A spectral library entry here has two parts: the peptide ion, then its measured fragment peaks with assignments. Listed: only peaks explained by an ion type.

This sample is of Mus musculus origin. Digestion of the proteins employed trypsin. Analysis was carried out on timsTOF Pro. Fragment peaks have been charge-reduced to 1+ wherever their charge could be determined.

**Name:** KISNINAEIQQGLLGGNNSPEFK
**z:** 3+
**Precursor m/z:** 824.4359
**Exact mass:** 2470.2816
342.176,60 "internal-NIN"
428.249,143 "internal-ISNI"
520.276,61 "y(4)"
539.323,51 "b(5)-NH3"
556.340,57 "b(5)"
607.306,58 "y(5)"
696.886,61 "b(13)-NH3^2+"
705.392,136 "b(13)^2+"
721.356,78 "y(6)"
835.395,47 "y(7)"
870.477,184 "b(8)"
892.416,192 "y(8)"
932.413,67 "y(9)-NH3"
949.438,1000 "y(9)"
983.556,109 "b(9)"
1062.534,129 "y(10)"
1063.524,303 "y(20)-NH3^2+"
1111.609,96 "b(10)"
1214.604,106 "y(12)-H2O"
1232.633,92 "y(12)"
1239.663,84 "b(11)"
1296.692,679 "b(12)"
1360.689,46 "y(13)"
1562.850,66 "b(15)-NH3"
1951.998,152 "b(19)"
Probability: 99%

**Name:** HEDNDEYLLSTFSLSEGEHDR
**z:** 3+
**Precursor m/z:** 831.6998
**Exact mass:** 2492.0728
406.174,204 "y(7)-H2O^2+"
427.198,300 "y(3)"
556.251,111 "y(4)"
588.763,152 "y(10)^2+"
613.271,225 "y(5)"
740.247,869 "b(6)"
742.308,261 "y(6)"
829.344,967 "y(7)"
903.313,879 "b(7)"
942.423,460 "y(8)"
988.408,125 "a(8)"
1016.393,1000 "b(8)"
1029.464,760 "y(9)"
1176.517,117 "y(10)"
1216.515,137 "b(10)"
1277.577,166 "y(11)"
1364.618,340 "y(12)"
1646.716,129 "b(14)-H2O"
Probability: 99%

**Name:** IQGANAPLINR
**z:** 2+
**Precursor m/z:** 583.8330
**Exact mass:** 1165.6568
342.208,36 "y(6)^2+"
402.243,56 "y(3)"
467.216,52 "b(5)-NH3"
612.378,393 "y(5)"
683.416,224 "y(6)"
780.443,32 "y(7)-NH3"
797.458,246 "y(7)"
868.501,75 "y(8)"
925.519,1000 "y(9)"
1053.576,99 "y(10)"
Probability: 99%

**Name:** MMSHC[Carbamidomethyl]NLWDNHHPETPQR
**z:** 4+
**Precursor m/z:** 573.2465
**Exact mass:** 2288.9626
235.089,25 "a(2)"
275.124,21 "internal-HH"
367.135,46 "internal-DNH"
383.199,35 "y(3)-NH3"
389.166,21 "internal-NHH"
400.227,65 "y(3)"
487.172,41 "b(4)"
501.278,84 "y(4)"
630.323,76 "y(5)"
647.216,27 "b(5)"
663.275,30 "b(16)^3+"
710.347,65 "y(6)-NH3"
727.372,1000 "y(6)"
761.251,161 "b(6)"
864.431,329 "y(7)"
874.337,101 "b(7)"
1049.435,78 "b(17)-H2O^2+"
1115.538,57 "y(9)"
1213.532,28 "y(10)-NH3"
1230.555,195 "y(10)"
1399.619,65 "y(11)-NH3"
1416.640,213 "y(11)"
1529.722,37 "y(12)"
1643.771,36 "y(13)"
1803.800,90 "y(14)"
1923.818,48 "y(15)-NH3"
2027.906,75 "y(16)"
2141.905,43 "y(17)-NH3"
2158.937,106 "y(17)"
Probability: 99%